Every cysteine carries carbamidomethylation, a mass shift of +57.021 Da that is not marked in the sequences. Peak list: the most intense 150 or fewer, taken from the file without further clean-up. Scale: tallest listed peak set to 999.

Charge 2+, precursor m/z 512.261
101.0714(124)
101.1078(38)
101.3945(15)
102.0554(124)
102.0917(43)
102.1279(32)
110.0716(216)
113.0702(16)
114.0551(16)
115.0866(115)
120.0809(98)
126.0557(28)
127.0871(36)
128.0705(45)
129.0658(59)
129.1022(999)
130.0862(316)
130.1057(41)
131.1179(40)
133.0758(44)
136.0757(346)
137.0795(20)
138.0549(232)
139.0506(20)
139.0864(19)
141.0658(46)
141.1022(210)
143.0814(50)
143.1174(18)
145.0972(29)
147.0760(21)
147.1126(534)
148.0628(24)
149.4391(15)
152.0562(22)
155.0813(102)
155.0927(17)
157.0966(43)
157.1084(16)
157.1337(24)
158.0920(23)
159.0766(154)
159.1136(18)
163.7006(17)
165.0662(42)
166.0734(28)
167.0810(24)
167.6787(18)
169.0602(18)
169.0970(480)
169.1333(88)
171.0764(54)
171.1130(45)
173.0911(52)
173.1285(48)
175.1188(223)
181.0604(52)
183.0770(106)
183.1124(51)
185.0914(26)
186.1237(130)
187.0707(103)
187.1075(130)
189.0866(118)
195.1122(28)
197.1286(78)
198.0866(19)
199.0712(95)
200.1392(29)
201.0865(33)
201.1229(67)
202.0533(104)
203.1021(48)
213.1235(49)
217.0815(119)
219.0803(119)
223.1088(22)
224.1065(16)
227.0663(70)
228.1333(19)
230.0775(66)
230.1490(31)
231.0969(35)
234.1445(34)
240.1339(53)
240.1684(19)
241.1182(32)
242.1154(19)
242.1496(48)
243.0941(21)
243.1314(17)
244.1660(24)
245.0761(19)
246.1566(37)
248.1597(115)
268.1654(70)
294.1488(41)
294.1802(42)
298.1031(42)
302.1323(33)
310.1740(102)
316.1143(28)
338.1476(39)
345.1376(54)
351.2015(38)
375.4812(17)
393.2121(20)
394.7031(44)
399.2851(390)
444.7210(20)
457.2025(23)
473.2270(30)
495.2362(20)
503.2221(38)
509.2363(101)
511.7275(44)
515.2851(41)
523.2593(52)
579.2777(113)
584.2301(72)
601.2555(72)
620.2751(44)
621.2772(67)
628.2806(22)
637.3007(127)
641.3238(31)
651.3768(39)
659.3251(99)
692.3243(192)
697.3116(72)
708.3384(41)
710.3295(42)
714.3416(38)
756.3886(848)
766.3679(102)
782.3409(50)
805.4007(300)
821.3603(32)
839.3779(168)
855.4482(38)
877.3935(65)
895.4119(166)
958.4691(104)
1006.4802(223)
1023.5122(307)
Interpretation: KEDNNLYK [secure, 98%]
Mods: none
Theoretical neutral mass: 1022.5033 Da
Explained intensity: 28%
Backbone bonds with an ion: 5 of 7
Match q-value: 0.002
Measured neutral mass: 1022.507 Da
Order not shown by the fragments: D3-N5
Peak annotations: 147.1126 (y1), 310.1740 (y2), 766.3679 (y6), 895.4119 (y7), 601.2555 (b5), 714.3416 (b6), 877.3935 (b7), 129.1022 (y1-H2O), 130.0862 (y1-NH3), 240.1339 (b2-H2O), 241.1182 (b2-NH3), 584.2301 (b5-NH3), 697.3116 (b6-NH3), 101.1078 (a1), 230.1490 (a2), 1023.5122 (precursor), 102.0554 (imm. E), 136.0757 (imm. Y), 130.1057 (y1-H2O+i), 137.0795 (imm. Y+i)

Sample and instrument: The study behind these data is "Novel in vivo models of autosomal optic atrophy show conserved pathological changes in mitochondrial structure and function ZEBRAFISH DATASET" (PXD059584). Sampled organism(s): Danio rerio. Recorded for this sample: material: larval heads. Enzymatic digestion was performed using trypsin. MS/MS acquired on Q Exactive. Where isotope peaks gave a fragment's charge, it was converted to its singly charged m/z.